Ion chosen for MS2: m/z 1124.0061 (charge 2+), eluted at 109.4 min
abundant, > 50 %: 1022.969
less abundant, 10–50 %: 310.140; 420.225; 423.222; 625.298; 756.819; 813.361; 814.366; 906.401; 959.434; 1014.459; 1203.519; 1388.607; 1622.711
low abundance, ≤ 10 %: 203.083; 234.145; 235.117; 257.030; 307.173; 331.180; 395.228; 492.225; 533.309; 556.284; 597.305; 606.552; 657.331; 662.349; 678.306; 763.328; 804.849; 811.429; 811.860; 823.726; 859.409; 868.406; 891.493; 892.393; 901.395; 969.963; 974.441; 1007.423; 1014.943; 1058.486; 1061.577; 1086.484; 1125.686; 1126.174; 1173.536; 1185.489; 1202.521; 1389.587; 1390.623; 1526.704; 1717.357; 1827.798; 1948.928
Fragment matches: 234.145 y2; 420.225 y3; 533.309 y4; 662.349 y5; 959.434 y7; 1202.521 y9; 1388.607 y10; 763.328 y11²⁺; 1622.711 y12; 811.860 y12²⁺; 868.406 y13²⁺; 974.441 y15²⁺; 1022.969 y16²⁺; 1058.486 y17²⁺; 203.083 b2; 625.298 b6; 859.409 b8; 1173.536 b10; 1827.798 b15; 1007.423 b16²⁺; 1185.489 y9-NH3; 1014.459 y16-NH3²⁺; 597.305 a6; 235.117 int(PH); 310.140 int(PPD); 423.222 int(PPDL); 657.331 int(PPDLPH)
Call: MAPPDLPHWQDC[Carbamidomethyl]HELWSK (0.99)
Modifications: carbamidomethylation on C12
Molecular formula: C101H143N27O28S2
Matched intensity: 63%
Source protein: Cyclin-dependent kinase 12 (CDK12, Q9NYV4)
Measured neutral mass: 2245.998 Da
Order taken from the database: P4-D5, C12-H13, S17-K18

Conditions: The biological material was derived from Homo sapiens. Experimental condition: strain: K562; treatment: none (nuclear proteome); extract: nuclear extract, FASP digest; method: label-free, SAX fractionation; fraction: SAX pH 4. The digestion used trypsin. These are HCD spectra.